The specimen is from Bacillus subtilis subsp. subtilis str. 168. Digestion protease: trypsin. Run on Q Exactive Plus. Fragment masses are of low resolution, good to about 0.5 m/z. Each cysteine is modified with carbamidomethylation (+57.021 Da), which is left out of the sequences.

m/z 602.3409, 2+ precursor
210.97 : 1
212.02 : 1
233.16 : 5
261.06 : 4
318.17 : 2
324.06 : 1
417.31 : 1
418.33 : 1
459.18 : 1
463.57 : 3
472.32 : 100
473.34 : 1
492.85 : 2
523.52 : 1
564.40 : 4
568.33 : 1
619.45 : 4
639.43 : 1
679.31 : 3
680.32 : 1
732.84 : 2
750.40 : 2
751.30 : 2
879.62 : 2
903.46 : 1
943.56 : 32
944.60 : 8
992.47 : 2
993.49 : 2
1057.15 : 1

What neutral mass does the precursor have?
1202.667 Da = 2 × (m/z − 1.00728).

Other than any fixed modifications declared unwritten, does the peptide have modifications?
No, there is none to report.

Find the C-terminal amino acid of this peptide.
The residue is lysine (K).

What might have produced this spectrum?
{"FIPNITTVNGK": 0.99}

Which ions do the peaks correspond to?
| m/z | ion |
|---|---|
| 472.32 | b4 |
| 943.56 | y9 |
| 944.60 | y9 isotope |
| 233.16 | a2 |
| 261.06 | b2 |
| 619.45 | y6 |
| 463.57 | y9-H2O^2 |
| 417.31 | y4 |
| 473.34 | b4 isotope |

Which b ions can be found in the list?
b2 and b4.

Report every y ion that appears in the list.
y4, y6 and y9.

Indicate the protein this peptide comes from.
Rqc2 homolog RqcH (rqcH, O34693), residues 239 to 249.